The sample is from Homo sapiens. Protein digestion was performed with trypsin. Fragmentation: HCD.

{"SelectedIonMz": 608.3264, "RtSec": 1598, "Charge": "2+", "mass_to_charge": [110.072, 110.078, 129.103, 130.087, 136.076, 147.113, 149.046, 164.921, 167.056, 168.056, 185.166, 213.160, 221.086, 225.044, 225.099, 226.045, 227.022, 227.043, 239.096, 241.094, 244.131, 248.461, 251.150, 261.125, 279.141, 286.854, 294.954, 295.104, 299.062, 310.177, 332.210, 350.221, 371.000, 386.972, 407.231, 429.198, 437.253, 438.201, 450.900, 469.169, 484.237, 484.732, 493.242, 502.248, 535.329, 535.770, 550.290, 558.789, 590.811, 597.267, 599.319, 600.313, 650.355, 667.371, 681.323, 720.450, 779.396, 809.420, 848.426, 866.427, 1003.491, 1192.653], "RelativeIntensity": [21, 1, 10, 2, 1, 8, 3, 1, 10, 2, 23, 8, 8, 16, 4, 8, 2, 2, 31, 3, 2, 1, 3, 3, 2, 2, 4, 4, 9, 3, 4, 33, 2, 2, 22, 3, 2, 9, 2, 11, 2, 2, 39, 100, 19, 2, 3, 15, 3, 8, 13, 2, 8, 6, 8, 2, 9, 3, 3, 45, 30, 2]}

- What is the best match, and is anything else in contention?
  VIHSEDKPYK (0.99)

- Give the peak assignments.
  * 110.07 = immonium H
* 129.10 = y(1)-H2O+
* 130.09 = y(1)-NH3+
* 136.08 = immonium Y
* 147.11 = y(1)+
* 185.17 = a(2)+
* 213.16 = b(2)+
* 225.10 = internal HS
* 244.13 = internal DK
* 251.15 = internal IH
* 261.13 = internal PY
* 310.18 = y(2)+
* 332.21 = b(3)-H2O+
* 350.22 = b(3)+
* 407.23 = y(3)+
* 437.25 = b(4)+
* 469.17 = internal HSED
* 493.24 = y(8)-H2O++
* 502.25 = y(8)++
* 535.33 = y(4)+
* 558.79 = y(9)++
* 599.32 = parent-H2O++
* 650.36 = y(5)+
* 681.32 = b(6)+
* 779.40 = y(6)+
* 809.42 = b(7)+
* 848.43 = y(7)-H2O+
* 866.43 = y(7)+
* 1003.49 = y(8)+

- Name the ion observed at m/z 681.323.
  m/z: 681.323 | Ion: b(6)+ | Description: the first 6 residues (VIHSED), charge 1+

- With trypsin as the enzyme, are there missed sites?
  No site was missed.

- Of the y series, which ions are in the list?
  y1, y2, y3, y4, y5, y6, y7, y8 and y9.

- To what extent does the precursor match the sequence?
  The calculated m/z comes out at 608.3220, for an error of +7.2 ppm.